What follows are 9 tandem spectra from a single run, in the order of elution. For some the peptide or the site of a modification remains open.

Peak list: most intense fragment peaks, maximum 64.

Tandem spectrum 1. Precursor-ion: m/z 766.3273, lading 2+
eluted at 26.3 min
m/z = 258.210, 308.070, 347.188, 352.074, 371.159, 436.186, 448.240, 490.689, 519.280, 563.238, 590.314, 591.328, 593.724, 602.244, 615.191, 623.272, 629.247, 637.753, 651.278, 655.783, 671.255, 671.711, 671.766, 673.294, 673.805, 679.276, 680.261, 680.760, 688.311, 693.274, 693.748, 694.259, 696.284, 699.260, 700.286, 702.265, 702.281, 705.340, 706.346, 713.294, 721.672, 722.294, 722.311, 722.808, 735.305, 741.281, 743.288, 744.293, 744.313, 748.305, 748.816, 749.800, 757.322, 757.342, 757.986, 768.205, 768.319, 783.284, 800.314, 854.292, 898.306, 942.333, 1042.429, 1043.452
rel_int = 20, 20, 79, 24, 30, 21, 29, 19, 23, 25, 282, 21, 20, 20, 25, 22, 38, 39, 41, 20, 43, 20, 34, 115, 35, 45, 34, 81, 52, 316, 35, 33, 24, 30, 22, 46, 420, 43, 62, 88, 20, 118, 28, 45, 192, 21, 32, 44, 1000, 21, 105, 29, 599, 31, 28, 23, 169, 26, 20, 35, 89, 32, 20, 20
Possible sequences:
* GETTTEAVDAATAEK plus a calcium ion in place of two protons (+37.947 Da), site not determined - 90%
Peak labels:
y(3) +AEK 347.19
y(4) +T 448.24
y(5) +A 519.28
y(6) +A 590.31
y(7) +D 705.34
y(10) +E(ca)AV 1042.43
y(13)++ +TTT 673.29
b(9) 942.33
y(7)-NH3 688.31
y(11)-H2O++ 563.24
b(4)-H2O 371.16
parent-H2O++ 757.32

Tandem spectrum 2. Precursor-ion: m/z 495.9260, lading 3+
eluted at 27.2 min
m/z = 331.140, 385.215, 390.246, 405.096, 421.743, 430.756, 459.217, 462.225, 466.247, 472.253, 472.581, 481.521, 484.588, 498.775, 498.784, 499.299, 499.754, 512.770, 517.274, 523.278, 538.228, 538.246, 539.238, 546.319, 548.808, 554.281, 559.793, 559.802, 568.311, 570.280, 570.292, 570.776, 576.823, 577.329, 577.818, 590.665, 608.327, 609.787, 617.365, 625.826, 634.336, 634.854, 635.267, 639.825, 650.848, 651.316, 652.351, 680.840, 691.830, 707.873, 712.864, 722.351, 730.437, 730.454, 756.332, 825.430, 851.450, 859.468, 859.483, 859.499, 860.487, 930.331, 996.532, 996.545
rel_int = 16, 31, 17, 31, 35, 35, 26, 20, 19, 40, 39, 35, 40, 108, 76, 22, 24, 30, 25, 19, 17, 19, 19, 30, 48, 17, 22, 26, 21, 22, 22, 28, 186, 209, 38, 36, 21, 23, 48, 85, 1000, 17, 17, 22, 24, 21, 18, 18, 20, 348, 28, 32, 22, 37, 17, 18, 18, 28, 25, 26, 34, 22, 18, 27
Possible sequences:
* AFDGVHELAQEK(me)K - 50%
* AFDGVHELAQE(me)KK - 35%
* something unlisted - 15%
The fragments leave the site open.
Peak labels (best match):
y(4) 546.32
y(5) +A 617.37
y(6) +L 730.45
y(7) +E 859.48
y(8) +H 996.55
y(8)++ 498.78
y(10)++ +GV 576.82
y(11)++ +D 634.34
y(12)++ +F 707.87
y(12)+++ 472.25
b(7) 756.33
y(7)-NH3++ 421.74
y(10)-NH3++ 568.31
y(11)-NH3++ 625.83
y(10)++ 13C 577.33

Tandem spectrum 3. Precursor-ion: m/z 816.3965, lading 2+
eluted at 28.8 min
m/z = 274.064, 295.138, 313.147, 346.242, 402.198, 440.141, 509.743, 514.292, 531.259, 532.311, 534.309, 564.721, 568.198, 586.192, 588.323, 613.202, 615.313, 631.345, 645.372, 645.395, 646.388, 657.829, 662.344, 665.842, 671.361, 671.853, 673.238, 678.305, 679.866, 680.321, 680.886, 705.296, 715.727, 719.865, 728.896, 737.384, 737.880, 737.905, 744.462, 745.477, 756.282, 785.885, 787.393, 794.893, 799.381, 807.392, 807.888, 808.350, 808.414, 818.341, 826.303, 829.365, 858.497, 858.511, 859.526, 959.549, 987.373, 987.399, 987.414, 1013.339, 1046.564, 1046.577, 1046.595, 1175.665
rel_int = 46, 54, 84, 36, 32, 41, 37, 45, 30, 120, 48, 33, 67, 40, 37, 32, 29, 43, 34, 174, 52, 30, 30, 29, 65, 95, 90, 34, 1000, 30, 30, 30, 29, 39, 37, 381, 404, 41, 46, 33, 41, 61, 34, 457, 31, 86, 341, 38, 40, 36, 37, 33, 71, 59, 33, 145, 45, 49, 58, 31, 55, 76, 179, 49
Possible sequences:
* (carb)-DDPSQSTNVLGEAKK - 85%
* something unlisted - 15%
Mods: carbamylation on the N-terminus | Calculated mass: 1630.7798 Da | Precursor mass error: -0.9 ppm
Peak labels:
y(3) +AKK 346.24
y(5) +GE 532.31
y(6) +L 645.40
y(7) +V 744.46
y(8) +N 858.51
y(9) +T 959.55
y(10) +S 1046.58
y(12)++ +SQ 631.35
y(13)++ +P 679.87
y(14)++ +D 737.38
b(2) +(carb)-DD 274.06
b(6) 673.24
b(9) +TNV 987.40
y(5)-H2O 514.29
y(13)-NH3++ 671.36
b(4)-H2O 440.14
b(5)-H2O 568.20
b(7)-H2O 756.28
parent-H2O++ 807.39
parent-NH3++ 807.89
int STNV 402.20
y(14)++ 13C 737.88

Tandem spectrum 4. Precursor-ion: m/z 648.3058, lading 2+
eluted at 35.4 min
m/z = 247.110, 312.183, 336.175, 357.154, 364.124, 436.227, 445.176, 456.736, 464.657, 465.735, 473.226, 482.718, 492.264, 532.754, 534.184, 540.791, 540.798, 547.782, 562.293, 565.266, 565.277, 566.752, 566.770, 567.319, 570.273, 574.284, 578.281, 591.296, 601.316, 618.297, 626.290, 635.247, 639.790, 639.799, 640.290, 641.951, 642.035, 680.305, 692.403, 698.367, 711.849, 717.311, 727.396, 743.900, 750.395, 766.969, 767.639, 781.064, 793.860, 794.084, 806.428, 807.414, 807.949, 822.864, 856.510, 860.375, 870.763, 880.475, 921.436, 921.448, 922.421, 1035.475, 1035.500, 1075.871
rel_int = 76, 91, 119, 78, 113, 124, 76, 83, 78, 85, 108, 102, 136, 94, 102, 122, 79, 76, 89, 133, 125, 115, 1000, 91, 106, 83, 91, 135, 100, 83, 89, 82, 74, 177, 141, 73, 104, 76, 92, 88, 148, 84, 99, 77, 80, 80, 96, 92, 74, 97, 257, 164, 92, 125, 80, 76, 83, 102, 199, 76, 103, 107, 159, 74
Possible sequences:
* YPNDGAIEW(kyn)AR - 85%
* something unlisted - 15%
Mods: oxidation to kynurenine on W9 | Calculated mass: 1294.5942 Da | Precursor mass error: +2.2 ppm
Peak labels:
y(3) +W(kyn)AR 436.23
y(4) +E 565.28
y(7) +GAI 806.43
y(8) +D 921.45
y(9) +N 1035.48
y(10)++ +P 566.77
b(8) 860.38
b(3)-H2O 357.15
parent-NH3++ 639.79

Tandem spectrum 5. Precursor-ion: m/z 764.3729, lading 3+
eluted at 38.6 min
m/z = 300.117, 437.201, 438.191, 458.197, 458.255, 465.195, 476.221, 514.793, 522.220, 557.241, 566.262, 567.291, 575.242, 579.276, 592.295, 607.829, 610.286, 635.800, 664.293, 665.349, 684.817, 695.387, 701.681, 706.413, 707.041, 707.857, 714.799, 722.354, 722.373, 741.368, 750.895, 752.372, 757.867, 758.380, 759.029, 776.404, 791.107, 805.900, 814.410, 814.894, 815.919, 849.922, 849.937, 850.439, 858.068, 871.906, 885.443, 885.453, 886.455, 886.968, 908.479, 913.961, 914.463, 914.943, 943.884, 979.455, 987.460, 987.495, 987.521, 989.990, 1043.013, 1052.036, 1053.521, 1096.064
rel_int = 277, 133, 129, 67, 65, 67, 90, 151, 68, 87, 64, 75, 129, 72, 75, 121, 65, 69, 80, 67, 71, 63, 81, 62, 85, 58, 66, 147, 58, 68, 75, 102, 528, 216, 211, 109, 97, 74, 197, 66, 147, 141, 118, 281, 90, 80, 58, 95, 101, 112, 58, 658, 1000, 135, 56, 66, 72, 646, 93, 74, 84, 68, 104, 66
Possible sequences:
* TSEFGAAIADN(deam)GQGREHAFLAK - 35%
* TSEFGAAIADNGQ(deam)GREHAFLAK - 30%
* something unlisted - 35%
The fragments leave the site open.
Peak labels (best match):
y(9)++ 514.79
y(13)++ 722.35
y(14)++ +A 757.87
y(15)++ +I 814.41
y(16)++ +A 849.94
y(17)++ +A 885.45
y(18)++ +G 913.96
y(19)++ +F 987.50
y(20)++ +E 1052.04
y(20)+++ 701.68
b(4) 465.20
b(5) +G 522.22
b(7) +AA 664.29
b(17)++ 871.91
y(15)-NH3++ 805.90
y(20)-H2O++ 1043.01
b(3)-H2O 300.12
b(6)-H2O 575.24
a(4) 437.20
parent-H2O+++ 758.38
y(18)++ 13C 914.46

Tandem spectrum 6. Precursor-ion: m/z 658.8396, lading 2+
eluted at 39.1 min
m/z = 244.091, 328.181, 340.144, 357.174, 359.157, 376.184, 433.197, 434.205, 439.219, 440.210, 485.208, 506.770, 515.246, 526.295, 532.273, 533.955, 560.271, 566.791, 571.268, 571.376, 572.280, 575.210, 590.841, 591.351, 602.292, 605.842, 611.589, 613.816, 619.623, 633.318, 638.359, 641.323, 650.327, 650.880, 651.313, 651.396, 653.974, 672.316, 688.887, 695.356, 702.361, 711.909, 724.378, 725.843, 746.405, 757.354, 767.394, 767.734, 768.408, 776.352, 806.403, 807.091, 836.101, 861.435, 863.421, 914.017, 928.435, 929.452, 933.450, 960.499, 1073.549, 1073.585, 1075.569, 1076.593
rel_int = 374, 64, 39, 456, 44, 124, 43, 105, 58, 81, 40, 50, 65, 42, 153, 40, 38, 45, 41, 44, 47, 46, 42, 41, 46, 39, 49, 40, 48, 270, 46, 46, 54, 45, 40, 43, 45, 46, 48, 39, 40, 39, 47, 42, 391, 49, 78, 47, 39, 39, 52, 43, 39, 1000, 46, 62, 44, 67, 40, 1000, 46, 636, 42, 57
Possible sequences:
* DQIVDLTVGNN(deam)K - 65%
* DQIVDLTVGN(deam)NK - 35%
The fragments leave the site open.
Peak labels (best match):
y(3) +NN(deam)K 376.18
y(4) +G 433.20
y(5) +V 532.27
y(6) +T 633.32
y(7) +L 746.41
y(8) +D 861.44
y(9) +V 960.50
y(10) +I 1073.59
b(2) +DQ 244.09
b(3) +I 357.17
b(5) +VD 571.27
y(3)-NH3 359.16
y(5)-NH3 515.25
b(3)-NH3 340.14
b(4)-NH3 439.22
b(7)-H2O 767.39
parent-NH3++ 650.33

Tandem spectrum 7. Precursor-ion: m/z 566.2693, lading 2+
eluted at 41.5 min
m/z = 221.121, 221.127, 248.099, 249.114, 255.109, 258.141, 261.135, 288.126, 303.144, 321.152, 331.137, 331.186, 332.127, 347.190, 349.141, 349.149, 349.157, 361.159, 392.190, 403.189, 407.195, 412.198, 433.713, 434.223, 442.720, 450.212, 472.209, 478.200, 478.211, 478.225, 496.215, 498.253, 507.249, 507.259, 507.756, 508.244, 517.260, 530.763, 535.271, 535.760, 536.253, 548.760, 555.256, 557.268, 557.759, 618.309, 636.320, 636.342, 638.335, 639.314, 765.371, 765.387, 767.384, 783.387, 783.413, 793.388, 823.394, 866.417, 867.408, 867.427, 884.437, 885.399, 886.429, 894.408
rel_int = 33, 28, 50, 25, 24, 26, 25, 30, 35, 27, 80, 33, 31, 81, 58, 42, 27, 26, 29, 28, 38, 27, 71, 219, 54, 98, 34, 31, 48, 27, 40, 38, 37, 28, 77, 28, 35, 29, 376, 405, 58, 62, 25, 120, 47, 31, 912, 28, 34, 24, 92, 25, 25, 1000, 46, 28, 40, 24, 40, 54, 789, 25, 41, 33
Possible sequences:
* (carb)-GFTFTTSAEK - 80%
* something unlisted - 20%
Peak labels:
y(3) +AEK 347.19
y(4) +S 434.22
y(5) +T 535.27
y(6) +T 636.32
y(7) +F 783.39
y(7)++ 392.19
y(8) +T 884.44
y(8)++ 442.72
b(2) +(carb)-GF 248.10
b(3) +T 349.15
b(4) +F 496.22
y(2)-H2O 258.14
y(5)-H2O 517.26
y(6)-H2O 618.31
y(7)-H2O 765.37
y(8)-H2O 866.42
y(8)-NH3 867.41
y(8)-H2O++ 433.71
y(9)-H2O++ 507.25
b(3)-H2O 331.14
b(4)-H2O 478.21
a(3) 321.15
parent-H2O++ 557.27
parent-NH3++ 557.76

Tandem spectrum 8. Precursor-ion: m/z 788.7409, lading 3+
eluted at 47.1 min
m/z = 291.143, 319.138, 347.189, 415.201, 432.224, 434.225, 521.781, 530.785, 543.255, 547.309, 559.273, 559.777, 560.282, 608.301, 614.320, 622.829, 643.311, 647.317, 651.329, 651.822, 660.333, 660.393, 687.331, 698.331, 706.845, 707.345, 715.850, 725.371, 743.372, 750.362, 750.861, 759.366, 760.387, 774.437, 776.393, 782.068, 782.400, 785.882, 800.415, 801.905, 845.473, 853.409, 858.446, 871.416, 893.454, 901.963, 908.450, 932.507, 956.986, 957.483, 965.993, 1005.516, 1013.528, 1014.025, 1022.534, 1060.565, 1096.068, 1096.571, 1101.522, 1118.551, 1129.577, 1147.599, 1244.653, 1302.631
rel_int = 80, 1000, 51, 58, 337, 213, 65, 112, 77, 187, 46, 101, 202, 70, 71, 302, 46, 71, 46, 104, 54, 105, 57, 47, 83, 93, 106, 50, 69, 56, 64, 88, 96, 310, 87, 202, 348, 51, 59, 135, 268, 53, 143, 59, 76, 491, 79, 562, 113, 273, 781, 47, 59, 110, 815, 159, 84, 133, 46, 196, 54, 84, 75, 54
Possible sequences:
* GFRYIQILSPC(cam)PPGWRSEAK picked at isotope +2 - 35%
* GFRYIQ(deam)ILSPC(cam)PPGWRSEAK picked at isotope +1 - 5%
* something unlisted - 60%
The 1 Da shift has two readings: isotope or deamidation.
Peak labels (best match):
y(3) +EAK 347.19
y(4) +S 434.23
y(6) +WR 776.39
y(6)-NH3 759.37
parent-H2O+++ 782.07
parent-NH3+++ 782.40

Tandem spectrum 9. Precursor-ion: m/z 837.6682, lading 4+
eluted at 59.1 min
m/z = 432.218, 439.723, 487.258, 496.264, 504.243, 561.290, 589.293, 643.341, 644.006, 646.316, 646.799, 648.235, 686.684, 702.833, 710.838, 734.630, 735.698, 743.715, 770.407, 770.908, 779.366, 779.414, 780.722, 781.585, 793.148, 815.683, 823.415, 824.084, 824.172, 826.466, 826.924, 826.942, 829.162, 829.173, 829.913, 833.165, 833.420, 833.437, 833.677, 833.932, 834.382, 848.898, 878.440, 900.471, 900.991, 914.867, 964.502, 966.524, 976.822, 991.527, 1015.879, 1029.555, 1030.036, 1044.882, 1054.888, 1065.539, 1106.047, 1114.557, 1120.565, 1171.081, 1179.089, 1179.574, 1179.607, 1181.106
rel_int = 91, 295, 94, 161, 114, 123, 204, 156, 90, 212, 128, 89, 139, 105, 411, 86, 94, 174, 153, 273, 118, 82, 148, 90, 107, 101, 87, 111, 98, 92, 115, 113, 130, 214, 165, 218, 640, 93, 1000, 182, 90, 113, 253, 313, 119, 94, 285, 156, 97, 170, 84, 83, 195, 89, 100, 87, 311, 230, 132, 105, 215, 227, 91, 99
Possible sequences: unidentified

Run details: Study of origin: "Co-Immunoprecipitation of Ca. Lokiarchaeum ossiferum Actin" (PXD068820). Taxonomy: Candidatus Lokiarchaeum ossiferum. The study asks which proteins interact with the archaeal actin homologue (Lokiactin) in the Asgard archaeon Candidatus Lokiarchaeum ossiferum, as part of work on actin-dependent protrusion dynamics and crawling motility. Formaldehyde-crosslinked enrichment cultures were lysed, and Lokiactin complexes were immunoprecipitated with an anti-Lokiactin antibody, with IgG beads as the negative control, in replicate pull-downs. Sample details: material: formaldehyde-crosslinked cell lysate; treatment: anti-Lokiactin antibody pull-down; extract: immunoprecipitation, on-bead digest. The peptides result from digestion with trypsin. Instrument = timsTOF HT.